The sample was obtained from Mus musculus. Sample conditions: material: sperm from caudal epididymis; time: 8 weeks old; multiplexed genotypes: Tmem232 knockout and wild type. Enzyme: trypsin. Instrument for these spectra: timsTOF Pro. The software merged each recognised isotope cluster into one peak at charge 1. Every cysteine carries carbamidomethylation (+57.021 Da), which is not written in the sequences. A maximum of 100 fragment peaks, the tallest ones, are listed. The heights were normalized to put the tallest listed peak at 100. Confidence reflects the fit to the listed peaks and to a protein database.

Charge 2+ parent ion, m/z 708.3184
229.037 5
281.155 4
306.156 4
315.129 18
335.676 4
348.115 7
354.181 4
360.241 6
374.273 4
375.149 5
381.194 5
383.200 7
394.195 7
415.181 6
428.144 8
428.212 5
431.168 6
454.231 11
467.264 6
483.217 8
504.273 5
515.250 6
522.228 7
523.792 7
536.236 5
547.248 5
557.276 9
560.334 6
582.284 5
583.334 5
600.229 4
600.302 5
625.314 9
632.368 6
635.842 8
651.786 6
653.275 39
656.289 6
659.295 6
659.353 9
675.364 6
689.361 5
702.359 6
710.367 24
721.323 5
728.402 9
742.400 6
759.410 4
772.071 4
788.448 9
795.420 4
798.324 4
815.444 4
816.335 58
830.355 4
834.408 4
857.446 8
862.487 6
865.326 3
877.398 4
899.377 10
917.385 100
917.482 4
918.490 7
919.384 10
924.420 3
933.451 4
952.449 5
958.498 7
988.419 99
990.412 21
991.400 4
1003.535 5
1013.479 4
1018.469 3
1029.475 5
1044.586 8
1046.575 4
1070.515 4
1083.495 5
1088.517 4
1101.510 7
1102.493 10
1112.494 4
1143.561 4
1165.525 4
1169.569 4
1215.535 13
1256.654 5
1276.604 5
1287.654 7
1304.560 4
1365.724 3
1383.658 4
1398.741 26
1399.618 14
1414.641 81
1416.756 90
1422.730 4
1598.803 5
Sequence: AENLATYMESMR (confident)
Chemical formula: C58H94N16O21S2
Calculated mass: 1414.6221 Da
Mass error: +0.1 ppm
Matched intensity: 35%
Neutral mass: 1414.622 Da
Cleavage: one end was not made by the enzyme
Peak annotations: y2 at 306.156 | y4 at 522.228 | y5 at 653.275 | y6 at 816.335 | y7 at 917.385 | y8 at 988.419 | y9 at 1101.510 | y10 at 1215.535 | b3 at 315.129 | b4 at 428.212 | b6 at 600.302 | y6-H2O at 798.324 | y7-H2O at 899.377 | y9-H2O at 1083.495 | b6-H2O at 582.284